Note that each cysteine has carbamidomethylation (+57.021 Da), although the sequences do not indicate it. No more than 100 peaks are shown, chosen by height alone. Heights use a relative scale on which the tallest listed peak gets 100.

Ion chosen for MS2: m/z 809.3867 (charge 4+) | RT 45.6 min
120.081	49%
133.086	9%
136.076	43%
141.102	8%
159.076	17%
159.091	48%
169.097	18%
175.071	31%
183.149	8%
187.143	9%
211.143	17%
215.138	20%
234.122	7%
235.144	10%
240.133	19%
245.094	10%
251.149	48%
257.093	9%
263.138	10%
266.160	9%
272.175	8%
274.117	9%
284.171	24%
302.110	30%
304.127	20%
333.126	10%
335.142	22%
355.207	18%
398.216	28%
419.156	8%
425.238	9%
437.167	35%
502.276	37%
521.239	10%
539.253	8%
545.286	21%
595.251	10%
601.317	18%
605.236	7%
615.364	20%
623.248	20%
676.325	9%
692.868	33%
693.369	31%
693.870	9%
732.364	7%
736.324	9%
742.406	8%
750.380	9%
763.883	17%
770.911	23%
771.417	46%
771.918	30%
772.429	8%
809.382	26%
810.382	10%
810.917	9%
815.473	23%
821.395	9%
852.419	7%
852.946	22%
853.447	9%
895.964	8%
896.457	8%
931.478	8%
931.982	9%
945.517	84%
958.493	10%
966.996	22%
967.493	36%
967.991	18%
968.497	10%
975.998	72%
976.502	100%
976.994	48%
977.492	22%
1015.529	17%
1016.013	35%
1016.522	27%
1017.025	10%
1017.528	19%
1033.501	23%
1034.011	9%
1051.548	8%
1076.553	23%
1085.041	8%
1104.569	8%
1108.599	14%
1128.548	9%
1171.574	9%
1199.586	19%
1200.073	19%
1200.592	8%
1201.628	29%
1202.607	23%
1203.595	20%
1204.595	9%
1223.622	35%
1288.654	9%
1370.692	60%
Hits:
* SSFDWLTGSSTDPLVDHTSPSSDSLLFAHK: 99%
Modified residues: none
Precursor error: +0.7 ppm
Source protein: DNA-dependent protein kinase catalytic subunit (PRKDC, P78527)
Position in protein: 2654-2683
Organism: Homo sapiens
Interpreted peaks: imm. F at 120.08, imm. W at 159.09, b2 at 175.07, y2-H2O at 266.16, y2 at 284.17, b3-H2O at 304.13, y3 at 355.21, b4-H2O at 419.16, internal-DPLV at 425.24, b4 at 437.17, y4 at 502.28, a5 at 595.25, y11++ at 601.32, b5-H2O at 605.24, y5 at 615.36, b5 at 623.25, b6 at 736.32, y14++ at 763.88, p++++ at 809.38, y7 at 815.47, y15++ at 821.40, y18-H2O++ at 967.00, y18-NH3++ at 967.49, y18-NH3++ M+1 at 967.99, y18-NH3++ M+2 at 968.50, y18++ at 976.00, y18++ M+1 at 976.50, y19++ at 1033.50, y19++ M+1 at 1034.01, y10 at 1104.57, y23++ at 1199.59, y11 at 1201.63, y12 at 1288.65

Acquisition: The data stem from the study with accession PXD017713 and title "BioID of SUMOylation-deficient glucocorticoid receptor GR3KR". The analysed material came from Homo sapiens. Biotinylated proteins purified on Strep-Tactin beads, eluted with biotin, reduced, alkylated, trypsin digested, C18 cleanup; nanoLC C18 60-min gradient on Orbitrap Elite, DDA top20 CID in ion trap. The sample: strain: Flp-In 293 T-REx; material: cells; genotype: BirA*-GR3KR SUMOylation-deficient glucocorticoid receptor (K277,293,703R), tetracycline-inducible; treatment: vehicle (ethanol); time: 6 h; extract: Strep-Tactin biotin pull-down. Proteins were proteolysed with trypsin. Recorded with HCD fragmentation (instrument: LTQ Orbitrap Elite).